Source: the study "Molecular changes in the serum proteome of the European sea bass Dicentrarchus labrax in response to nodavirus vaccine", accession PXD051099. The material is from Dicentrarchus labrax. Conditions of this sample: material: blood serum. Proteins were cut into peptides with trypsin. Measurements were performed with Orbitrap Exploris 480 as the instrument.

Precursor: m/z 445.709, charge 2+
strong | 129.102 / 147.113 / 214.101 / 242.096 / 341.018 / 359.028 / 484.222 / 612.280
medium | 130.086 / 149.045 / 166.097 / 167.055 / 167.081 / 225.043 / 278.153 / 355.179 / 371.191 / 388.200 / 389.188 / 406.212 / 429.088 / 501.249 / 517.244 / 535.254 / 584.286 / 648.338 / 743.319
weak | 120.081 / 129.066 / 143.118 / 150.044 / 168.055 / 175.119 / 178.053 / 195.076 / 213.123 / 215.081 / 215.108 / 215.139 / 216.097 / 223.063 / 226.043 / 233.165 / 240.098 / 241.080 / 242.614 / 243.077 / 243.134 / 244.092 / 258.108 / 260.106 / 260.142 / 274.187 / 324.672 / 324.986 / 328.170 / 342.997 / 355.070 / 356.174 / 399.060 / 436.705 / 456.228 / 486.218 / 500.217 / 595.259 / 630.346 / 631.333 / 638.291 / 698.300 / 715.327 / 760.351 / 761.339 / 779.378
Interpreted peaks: 129.102 -> y1-H2O; 147.113 -> y1; 130.086 -> y1-NH3; 648.338 -> y5; 535.254 -> y4; 278.153 -> y2; 517.244 -> y4-H2O; 389.188 -> y3-NH3; 371.191 -> IEQ internal; 388.200 -> y3-H2O; 406.212 -> y3; 436.705 -> parent-H2O++; 260.142 -> y2-H2O; 328.170 -> a3; 243.077 -> b2; 779.378 -> y6; 595.259 -> b5-H2O; 324.672 -> y5++
Possible identities:
1) (-17.03)-QMIEQMK, 99%
Modified residues: cyclisation to pyroglutamate on the N-terminus; Share of listed intensity explained: 30%; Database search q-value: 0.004; Protein: Serpin peptidase inhibitor, clade G (C1 inhibitor), member 1 (serping1, A0A8C4IUI1); Protein positions: 481-487; Observed mass: 889.403 Da